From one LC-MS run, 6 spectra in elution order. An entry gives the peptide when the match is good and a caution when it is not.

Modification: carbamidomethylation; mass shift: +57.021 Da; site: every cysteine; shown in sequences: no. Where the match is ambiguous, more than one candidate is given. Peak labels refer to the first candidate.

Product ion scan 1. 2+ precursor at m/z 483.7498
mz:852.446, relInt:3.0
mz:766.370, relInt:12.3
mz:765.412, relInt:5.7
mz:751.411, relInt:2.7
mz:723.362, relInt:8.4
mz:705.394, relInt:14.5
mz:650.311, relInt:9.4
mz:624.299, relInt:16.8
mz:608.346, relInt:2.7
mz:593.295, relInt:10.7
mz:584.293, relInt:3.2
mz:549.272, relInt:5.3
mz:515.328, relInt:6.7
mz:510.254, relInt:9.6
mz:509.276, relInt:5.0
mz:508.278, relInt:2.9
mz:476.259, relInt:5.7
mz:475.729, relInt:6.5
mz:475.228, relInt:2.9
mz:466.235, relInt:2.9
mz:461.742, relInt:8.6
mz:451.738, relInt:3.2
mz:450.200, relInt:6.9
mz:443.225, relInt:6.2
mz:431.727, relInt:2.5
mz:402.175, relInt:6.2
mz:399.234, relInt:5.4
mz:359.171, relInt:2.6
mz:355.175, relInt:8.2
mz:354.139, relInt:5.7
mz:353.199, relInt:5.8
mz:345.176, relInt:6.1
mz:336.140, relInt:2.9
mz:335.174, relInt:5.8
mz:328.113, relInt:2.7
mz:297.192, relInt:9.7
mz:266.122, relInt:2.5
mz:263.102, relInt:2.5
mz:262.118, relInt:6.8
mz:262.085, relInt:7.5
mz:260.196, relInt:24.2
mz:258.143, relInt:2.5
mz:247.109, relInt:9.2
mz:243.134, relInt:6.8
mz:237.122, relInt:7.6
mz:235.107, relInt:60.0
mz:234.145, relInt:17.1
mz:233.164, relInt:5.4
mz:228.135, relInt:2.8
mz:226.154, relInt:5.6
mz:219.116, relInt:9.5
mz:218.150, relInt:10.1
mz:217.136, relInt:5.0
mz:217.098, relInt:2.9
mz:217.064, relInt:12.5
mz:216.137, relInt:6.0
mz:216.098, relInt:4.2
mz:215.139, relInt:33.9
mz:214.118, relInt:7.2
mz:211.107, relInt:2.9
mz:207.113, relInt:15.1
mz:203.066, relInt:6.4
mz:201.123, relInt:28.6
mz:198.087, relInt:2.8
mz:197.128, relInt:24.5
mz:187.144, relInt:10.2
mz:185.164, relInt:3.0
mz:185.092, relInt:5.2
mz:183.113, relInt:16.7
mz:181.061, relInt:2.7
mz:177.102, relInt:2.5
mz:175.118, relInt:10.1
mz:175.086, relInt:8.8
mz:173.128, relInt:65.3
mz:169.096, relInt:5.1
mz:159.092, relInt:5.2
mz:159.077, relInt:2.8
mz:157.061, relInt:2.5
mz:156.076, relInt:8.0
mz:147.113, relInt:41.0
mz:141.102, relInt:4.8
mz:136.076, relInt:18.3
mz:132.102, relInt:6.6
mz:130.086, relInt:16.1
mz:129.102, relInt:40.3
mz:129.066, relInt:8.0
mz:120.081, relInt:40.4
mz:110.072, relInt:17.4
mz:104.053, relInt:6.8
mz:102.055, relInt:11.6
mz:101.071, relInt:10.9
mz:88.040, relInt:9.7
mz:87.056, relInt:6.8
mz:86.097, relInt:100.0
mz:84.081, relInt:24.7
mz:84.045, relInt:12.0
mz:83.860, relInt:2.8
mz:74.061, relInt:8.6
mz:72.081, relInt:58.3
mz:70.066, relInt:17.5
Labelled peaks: y1+ +K 147.113 | y2+ +S 234.145 | y4+ +FE 510.254 | y5+ +N 624.299 | y6+ +V 723.362 | b2+ +EI 243.134 | y1-H2O+ 129.102 | y1-NH3+ 130.086 | y2-H2O+ 216.137 | y3-H2O+ 345.176 | a1+ 102.055 | a2+ 215.139 | imm V 72.081 | imm E-H2O 84.045 | imm K-NH3 84.081 | imm L/I 86.097 | imm N 87.056 | imm F 120.081
Hits:
- EIVNFESK via the M+1 peak [0.70]
- anything else [0.30]

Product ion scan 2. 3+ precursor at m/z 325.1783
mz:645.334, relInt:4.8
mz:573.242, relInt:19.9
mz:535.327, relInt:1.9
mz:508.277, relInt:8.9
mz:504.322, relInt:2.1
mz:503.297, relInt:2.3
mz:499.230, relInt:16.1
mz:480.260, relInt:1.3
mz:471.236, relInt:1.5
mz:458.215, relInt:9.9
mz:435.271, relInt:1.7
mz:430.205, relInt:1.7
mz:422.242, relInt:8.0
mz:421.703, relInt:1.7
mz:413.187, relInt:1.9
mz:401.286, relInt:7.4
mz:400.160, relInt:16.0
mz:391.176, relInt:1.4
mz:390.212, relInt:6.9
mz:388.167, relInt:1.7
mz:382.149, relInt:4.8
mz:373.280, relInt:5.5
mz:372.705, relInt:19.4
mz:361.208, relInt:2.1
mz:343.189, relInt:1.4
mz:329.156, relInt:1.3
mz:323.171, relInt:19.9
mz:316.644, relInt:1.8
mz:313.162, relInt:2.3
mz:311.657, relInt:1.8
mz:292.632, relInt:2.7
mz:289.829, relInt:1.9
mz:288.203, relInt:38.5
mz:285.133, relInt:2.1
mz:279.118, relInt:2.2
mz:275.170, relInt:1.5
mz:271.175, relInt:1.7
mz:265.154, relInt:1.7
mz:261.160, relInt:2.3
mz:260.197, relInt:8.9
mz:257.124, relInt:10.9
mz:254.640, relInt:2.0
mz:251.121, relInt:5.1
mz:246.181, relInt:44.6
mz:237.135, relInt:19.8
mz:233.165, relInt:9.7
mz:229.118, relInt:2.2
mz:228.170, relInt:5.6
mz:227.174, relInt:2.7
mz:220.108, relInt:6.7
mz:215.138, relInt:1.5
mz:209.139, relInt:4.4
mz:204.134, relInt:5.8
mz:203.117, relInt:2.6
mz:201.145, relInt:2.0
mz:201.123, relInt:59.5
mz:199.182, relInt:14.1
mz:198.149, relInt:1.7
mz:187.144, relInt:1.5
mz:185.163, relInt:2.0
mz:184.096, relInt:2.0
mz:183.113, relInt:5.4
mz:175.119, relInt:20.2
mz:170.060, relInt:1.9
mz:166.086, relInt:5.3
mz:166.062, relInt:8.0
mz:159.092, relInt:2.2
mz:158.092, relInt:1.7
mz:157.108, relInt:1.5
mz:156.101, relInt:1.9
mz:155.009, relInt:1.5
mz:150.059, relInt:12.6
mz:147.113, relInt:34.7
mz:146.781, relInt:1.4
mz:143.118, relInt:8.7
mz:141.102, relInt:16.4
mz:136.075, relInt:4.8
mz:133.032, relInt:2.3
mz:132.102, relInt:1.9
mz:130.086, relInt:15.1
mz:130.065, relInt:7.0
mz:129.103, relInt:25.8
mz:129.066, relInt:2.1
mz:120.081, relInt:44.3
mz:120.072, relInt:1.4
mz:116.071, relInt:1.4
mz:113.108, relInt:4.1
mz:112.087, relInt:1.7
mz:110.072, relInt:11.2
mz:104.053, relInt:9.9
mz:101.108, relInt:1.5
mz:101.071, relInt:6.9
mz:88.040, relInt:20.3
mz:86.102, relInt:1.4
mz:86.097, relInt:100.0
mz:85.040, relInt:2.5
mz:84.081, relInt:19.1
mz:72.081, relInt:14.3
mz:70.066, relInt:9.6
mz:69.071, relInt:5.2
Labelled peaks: y1+ +K 147.113 | y2+ +V 246.181 | y3+ +D 361.208 | y4+ +F 508.277 | y4++ 254.640 | y5+ +H 645.334 | y5++ 323.171 | y6++ +V 372.705 | b2+ +DL 229.118 | y1-H2O+ 129.103 | y1-NH3+ 130.086 | y2-H2O+ 228.170 | a1+ 88.040 | a2+ 201.123 | internal-VH-CO 209.139 | internal-VH 237.135 | internal-HF 285.133 | internal-HFD 400.160 | internal-VHFD 499.230 | imm V 72.081 | imm K-NH3 84.081 | imm L/I 86.097 | imm K 101.108 | imm H 110.072 | imm F 120.081
Hits:
- DLVHFDVK via the M+1 peak [0.99]
Mods: none | Order taken from the database: D1-L2

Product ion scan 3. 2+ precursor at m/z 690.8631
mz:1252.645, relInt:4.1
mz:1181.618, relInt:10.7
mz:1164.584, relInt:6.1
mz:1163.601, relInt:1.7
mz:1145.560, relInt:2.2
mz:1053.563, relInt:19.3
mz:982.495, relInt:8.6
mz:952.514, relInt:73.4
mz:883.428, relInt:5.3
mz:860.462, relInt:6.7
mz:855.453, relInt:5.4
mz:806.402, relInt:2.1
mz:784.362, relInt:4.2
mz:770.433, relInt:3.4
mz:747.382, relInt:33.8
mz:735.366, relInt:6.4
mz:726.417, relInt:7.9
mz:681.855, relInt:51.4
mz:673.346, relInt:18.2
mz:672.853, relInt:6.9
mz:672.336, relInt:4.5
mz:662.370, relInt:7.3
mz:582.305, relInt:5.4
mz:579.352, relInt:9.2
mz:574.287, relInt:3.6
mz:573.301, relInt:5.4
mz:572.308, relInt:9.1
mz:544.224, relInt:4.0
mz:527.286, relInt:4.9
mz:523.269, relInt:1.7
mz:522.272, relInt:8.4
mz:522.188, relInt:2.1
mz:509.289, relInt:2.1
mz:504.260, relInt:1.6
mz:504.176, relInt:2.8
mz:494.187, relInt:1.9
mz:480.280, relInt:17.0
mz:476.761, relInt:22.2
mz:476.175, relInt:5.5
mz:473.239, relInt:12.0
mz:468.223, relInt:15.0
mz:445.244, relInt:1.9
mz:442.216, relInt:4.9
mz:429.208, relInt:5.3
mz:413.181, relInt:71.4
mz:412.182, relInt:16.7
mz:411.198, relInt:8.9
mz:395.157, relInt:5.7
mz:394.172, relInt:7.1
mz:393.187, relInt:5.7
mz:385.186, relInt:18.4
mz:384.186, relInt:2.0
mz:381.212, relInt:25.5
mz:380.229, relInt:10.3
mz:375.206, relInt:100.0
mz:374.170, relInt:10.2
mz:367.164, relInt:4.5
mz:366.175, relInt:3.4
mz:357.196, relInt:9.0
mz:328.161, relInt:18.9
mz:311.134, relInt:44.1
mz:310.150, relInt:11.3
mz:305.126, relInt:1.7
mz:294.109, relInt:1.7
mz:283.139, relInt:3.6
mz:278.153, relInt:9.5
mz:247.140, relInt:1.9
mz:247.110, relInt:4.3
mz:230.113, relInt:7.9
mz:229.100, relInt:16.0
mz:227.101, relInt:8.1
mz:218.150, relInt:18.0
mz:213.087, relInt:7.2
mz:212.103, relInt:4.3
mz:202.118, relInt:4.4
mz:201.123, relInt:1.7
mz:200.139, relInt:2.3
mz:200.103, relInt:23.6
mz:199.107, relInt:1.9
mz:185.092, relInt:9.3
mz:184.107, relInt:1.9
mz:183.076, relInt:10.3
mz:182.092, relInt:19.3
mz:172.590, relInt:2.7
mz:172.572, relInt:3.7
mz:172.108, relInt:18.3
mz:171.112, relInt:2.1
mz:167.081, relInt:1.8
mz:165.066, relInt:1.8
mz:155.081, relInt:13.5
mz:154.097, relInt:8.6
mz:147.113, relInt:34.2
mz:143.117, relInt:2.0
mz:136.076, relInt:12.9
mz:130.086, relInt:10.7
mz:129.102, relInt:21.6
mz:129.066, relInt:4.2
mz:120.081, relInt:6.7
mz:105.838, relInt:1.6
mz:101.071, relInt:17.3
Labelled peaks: y1+ +K 147.113 | y2+ +A 218.150 | y3+ +Y 381.212 | y4+ +V 480.280 | y5+ +V 579.352 | y6+ +F 726.417 | y7+ +E 855.453 | y8+ +P 952.514 | y8++ 476.761 | y9+ +T 1053.563 | y9++ 527.286 | y10+ +Q 1181.618 | y11+ +A 1252.645 | b2+ +QA 200.103 | b3+ +Q 328.161 | b4+ +T 429.208 | y1-H2O+ 129.102 | y1-NH3+ 130.086 | y2-H2O+ 200.139 | y2-NH3+ 201.123 | y10-H2O+ 1163.601 | y10-NH3+ 1164.584 | y10-H2O++ 582.305 | b2-H2O+ 182.092 | b2-NH3+ 183.076 | b3-H2O+ 310.150 | b3-NH3+ 311.134 | b4-H2O+ 411.198 | b4-NH3+ 412.182 | b7-H2O+ 784.362 | b8-H2O+ 883.428 | b9-H2O+ 982.495 | b10-H2O+ 1145.560 | a1+ 101.071 | a2+ 172.108 | precursor-H2O++ 681.855 | internal-TP-CO 171.112 | internal-TP 199.107 | internal-QT-CO 202.118 | internal-QT-H2O 212.103 | internal-PE 227.101 | internal-QT 230.113 | internal-PEF 374.170 | internal-PEFV 473.239 | internal-PEFVV 572.308 | internal-PEFVVY 735.366 | imm F 120.081 | imm Y 136.076
Hits:
- QAQTPEFVVYAK [0.75]
- anything else [0.25]

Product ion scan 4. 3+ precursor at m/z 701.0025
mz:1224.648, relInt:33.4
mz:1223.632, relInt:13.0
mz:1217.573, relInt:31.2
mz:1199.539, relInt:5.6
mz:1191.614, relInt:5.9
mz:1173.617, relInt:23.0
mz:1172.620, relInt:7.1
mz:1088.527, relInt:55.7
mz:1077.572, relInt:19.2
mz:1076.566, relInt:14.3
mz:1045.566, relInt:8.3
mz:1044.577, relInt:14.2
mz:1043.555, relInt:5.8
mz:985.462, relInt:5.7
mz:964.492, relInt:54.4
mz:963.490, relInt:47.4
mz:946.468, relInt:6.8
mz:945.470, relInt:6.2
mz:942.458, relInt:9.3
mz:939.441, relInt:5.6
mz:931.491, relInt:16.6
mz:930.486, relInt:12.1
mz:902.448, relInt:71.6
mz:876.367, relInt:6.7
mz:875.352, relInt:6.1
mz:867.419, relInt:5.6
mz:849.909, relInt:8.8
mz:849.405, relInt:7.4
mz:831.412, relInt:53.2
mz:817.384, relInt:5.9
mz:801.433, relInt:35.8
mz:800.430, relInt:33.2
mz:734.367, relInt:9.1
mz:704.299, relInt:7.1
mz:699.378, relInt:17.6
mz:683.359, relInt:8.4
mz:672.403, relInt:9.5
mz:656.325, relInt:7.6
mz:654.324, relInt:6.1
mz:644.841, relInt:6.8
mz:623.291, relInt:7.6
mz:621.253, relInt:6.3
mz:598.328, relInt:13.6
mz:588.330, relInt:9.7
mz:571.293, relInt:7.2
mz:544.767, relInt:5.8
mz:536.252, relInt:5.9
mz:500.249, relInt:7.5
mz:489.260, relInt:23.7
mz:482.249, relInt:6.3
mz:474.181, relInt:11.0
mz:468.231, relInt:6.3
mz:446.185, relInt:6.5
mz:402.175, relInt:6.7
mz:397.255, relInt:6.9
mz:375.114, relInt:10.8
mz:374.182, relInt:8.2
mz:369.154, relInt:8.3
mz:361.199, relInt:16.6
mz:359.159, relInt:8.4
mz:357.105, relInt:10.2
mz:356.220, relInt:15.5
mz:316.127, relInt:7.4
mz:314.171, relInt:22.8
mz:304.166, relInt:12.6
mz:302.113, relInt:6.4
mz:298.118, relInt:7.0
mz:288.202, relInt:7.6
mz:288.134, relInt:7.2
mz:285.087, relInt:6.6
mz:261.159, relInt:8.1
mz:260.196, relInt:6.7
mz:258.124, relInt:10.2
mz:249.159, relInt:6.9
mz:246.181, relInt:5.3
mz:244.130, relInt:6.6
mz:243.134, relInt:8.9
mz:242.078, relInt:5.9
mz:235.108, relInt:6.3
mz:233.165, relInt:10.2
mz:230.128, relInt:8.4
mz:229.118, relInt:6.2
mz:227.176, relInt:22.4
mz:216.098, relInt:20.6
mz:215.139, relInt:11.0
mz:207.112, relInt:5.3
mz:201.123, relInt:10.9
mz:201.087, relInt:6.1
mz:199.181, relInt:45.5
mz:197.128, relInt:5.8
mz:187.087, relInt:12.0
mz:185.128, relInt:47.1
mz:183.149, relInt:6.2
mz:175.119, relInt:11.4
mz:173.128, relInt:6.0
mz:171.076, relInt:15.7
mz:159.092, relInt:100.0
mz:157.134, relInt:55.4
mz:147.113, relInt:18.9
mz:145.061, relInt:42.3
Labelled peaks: y1+ +K 147.113 | y2+ +I 260.196 | y3+ +H 397.255 | y5+ +SN 598.328 | y6+ +T 699.378 | y7+ +T 800.430 | y8+ +Y 963.490 | y8++ 482.249 | y9+ +I 1076.566 | y10+ +F 1223.632 | b2+ +SG 145.061 | b3+ +A 216.098 | b4+ +W 402.175 | b9+ 875.352 | y8-H2O+ 945.470 | y8-NH3+ 946.468 | a4+ 374.182 | internal-SGV 244.130 | internal-GVF 304.166 | internal-DSGV 359.159 | internal-DDSG 375.114 | imm W 159.092 | y7+ isotope 801.433 | y8+ isotope 964.492 | y9+ isotope 1077.572
Hits:
- SGAWDDSGVFIYTTSNHIK via the M+3 peak [0.99]
Mods: none | Order taken from the database: S1-G2, D5-V9, S15-N16

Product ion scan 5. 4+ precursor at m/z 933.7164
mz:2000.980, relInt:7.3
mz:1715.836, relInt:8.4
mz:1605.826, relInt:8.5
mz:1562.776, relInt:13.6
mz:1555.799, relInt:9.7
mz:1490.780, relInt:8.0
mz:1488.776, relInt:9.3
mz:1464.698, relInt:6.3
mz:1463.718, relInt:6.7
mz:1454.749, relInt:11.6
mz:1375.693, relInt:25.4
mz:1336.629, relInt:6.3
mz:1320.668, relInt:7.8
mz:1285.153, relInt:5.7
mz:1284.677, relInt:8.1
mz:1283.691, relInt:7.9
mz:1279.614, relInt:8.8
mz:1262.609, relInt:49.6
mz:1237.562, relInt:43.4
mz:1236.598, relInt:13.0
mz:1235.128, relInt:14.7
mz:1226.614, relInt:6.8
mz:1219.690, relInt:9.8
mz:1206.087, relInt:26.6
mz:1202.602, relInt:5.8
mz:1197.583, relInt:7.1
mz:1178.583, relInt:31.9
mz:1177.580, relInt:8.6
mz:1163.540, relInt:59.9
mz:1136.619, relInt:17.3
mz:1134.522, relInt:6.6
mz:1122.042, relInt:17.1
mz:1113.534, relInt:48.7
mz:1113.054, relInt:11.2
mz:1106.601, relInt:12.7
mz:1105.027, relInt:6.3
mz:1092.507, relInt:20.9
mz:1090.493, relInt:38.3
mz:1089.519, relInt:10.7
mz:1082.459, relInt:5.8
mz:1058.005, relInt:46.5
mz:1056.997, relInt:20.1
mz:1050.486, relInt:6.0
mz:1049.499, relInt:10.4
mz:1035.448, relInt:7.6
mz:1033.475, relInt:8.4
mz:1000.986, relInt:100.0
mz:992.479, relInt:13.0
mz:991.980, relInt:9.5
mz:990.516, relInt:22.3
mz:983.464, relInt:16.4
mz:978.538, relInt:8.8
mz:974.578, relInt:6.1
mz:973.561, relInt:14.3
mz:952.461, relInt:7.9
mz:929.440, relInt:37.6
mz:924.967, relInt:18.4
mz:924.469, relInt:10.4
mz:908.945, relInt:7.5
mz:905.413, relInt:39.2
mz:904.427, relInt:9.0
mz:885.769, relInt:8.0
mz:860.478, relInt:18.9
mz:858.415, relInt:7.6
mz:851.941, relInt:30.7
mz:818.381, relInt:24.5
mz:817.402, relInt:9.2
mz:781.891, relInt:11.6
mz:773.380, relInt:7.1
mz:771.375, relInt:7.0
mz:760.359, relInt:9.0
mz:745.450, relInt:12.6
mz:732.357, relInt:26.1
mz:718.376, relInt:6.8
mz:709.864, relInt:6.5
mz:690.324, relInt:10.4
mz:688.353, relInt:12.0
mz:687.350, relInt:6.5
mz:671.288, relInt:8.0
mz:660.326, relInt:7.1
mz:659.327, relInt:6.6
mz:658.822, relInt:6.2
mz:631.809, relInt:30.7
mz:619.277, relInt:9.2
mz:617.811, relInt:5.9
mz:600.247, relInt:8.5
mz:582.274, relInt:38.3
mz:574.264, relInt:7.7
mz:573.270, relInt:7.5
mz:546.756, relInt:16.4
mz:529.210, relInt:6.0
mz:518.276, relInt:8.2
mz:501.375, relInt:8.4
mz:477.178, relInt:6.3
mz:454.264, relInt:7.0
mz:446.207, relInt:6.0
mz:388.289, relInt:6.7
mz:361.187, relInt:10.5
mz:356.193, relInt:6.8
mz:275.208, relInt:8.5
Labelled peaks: y2+ +KK 275.208 | y3+ +L 388.289 | y4+ +I 501.375 | y6+ +ED 745.450 | y7+ +D 860.478 | y8+ +I 973.561 | y9+ +Y 1136.619 | y10+ +F 1283.691 | y12+ +GN 1454.749 | y13+ +T 1555.799 | y14+ +C 1715.836 | y15++ +T 908.945 | y16++ +S 952.461 | y17+ +P 2000.980 | y17++ 1000.986 | y18++ +N 1058.005 | y19++ +Q 1122.042 | y20++ +I 1178.583 | y21++ +L 1235.128 | b4+ 454.264 | b7+ +MAD 771.375 | b8+ +S 858.415 | b9+ +A 929.440 | b10+ +Y 1092.507 | b10++ 546.756 | b11+ +A 1163.540 | b11++ 582.274 | b12+ +V 1262.609 | b12++ 631.809 | b13+ +L 1375.693 | b13++ 688.353 | b14+ +I 1488.776 | y17-H2O++ 991.980 | y17-NH3++ 992.479 | y19-NH3++ 1113.534 | y21-NH3++ 1226.614 | b11-H2O++ 573.270 | internal-IQN 356.193
Hits:
- KPDIMADSAYAVLIQNPSTCTGNFYIDEDILKK via the M+1 peak [0.99]
Mods: only the fixed ones | Order taken from the database: K1-I4, M5-D7, G22-N23, E28-D29

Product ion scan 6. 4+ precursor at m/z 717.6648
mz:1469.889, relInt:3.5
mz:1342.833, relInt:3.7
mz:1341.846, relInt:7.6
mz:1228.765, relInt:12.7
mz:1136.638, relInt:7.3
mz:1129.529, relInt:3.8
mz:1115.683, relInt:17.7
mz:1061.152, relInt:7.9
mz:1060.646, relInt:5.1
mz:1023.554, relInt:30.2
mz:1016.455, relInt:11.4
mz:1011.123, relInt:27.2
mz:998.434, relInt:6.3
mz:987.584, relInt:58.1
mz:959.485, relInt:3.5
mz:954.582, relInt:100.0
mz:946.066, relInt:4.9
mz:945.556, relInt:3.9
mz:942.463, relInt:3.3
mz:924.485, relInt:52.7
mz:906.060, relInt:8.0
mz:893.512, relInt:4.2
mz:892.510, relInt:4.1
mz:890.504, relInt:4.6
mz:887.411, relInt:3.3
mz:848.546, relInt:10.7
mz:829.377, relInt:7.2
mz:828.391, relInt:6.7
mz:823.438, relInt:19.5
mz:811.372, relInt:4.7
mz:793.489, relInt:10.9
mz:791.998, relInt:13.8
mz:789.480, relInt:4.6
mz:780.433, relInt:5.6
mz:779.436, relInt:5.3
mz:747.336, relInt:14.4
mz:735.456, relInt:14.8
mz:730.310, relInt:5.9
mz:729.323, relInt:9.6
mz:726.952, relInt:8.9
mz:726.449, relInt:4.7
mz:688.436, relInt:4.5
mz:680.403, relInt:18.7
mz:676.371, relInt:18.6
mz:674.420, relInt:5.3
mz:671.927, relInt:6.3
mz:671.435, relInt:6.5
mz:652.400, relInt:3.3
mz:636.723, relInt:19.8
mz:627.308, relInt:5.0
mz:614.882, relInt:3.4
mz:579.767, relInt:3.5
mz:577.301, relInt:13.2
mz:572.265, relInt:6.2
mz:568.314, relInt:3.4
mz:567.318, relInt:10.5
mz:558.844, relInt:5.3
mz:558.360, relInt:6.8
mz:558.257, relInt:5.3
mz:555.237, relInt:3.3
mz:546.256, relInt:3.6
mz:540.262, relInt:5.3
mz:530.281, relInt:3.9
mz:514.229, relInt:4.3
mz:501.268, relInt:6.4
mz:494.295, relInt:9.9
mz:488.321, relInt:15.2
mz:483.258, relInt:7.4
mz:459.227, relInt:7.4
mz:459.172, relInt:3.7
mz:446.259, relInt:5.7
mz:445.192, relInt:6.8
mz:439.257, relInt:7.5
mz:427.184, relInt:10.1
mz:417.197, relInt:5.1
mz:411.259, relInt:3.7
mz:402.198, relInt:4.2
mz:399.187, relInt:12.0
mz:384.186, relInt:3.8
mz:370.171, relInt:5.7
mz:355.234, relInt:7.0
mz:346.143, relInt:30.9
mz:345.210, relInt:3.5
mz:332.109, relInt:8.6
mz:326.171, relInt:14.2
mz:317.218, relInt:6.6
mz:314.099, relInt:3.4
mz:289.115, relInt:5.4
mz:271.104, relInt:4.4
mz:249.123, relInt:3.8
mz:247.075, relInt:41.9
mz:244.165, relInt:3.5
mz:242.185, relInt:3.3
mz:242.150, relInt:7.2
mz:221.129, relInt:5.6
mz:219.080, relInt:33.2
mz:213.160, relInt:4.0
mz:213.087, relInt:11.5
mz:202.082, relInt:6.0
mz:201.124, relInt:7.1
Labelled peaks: y4+ 488.321 | y6+ +SL 688.436 | y7+ +T 789.480 | y9+ +PT 987.584 | y9++ 494.295 | y10+ +K 1115.683 | y11+ +I 1228.765 | y11++ 614.882 | y12+ +L 1341.846 | y12++ 671.435 | y13+ +Q 1469.889 | y13++ 735.456 | y14++ +L 791.998 | y15++ +L 848.546 | y16++ +D 906.060 | y17++ +P 954.582 | y17+++ 636.723 | y18++ +L 1011.123 | y18+++ 674.420 | y19++ +V 1060.646 | b2+ +DM 247.075 | b3+ +V 346.143 | b4+ +L 459.227 | b5+ +S 546.256 | b7+ +NS 747.336 | b9+ +VL 959.485 | y13-H2O++ 726.449 | y13-NH3++ 726.952 | y17-NH3++ 946.066 | b7-H2O+ 729.323 | b7-NH3+ 730.310 | b8-H2O+ 828.391 | b8-NH3+ 829.377 | b9-NH3+ 942.463 | a2+ 219.080 | internal-LS 201.124 | internal-SN 202.082 | internal-PD 213.087 | internal-VL 213.160 | internal-LQ 242.150 | internal-IK 242.185 | internal-SNS-H2O 271.104 | internal-SNS 289.115 | internal-LPD 326.171 | internal-LLQ 355.234 | internal-LSNS 402.198 | internal-LPDL 439.257 | internal-PDLLQ 567.318 | y19++ isotope 1061.152
Hits:
- DMVLSNSVLPDLLQLIKPTTSLSLLR via the M+1 peak [0.99]
Mods: none | Order taken from the database: D1-M2, N6-S7, P18-T19, S21-L22, S23-R26

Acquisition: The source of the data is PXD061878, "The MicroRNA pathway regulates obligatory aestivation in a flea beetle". Origin (species): Psylliodes chrysocephalus. Experimental condition: material: whole body, adult females (pool of 4). Proteolysis: trypsin. Acquired on Q Exactive with HCD.